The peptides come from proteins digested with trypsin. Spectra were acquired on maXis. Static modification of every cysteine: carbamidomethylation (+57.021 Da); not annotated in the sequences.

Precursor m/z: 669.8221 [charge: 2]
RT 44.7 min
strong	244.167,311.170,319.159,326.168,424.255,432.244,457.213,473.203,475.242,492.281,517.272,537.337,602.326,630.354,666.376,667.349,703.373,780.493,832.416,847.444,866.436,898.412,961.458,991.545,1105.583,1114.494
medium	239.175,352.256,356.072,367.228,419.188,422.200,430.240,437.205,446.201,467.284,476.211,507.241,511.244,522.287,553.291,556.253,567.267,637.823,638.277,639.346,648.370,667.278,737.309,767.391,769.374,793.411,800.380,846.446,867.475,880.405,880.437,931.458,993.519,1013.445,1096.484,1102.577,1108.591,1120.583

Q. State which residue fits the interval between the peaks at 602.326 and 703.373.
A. The spacing comes out at 101.047. That corresponds to threonine (T), residue mass 101.048.

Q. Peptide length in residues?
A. 11 residues.

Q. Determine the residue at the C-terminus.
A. The residue is lysine (K).

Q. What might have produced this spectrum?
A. [-17.0265]-QTLM[+15.9949]YTATWPK, very high, 99%

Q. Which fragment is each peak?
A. [(866.436, "y7"), (326.168, "b3"), (703.373, "y6"), (473.203, "b4"), (475.242, "y8-CH4SO 2+"), (244.167, "y2"), (602.326, "y5"), (637.823, "prec-CH4SO 2+"), (737.309, "b6"), (430.240, "y3"), (507.241, "y8 2+")]

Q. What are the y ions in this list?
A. y2, y3, y5, y6, y7 and y8.

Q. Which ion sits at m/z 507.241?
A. m/z 507.241 corresponds to y8 2+, i.e. the last 8 residues (MYTATWPK), charge 2+.

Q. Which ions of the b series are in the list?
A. b3, b4 and b6.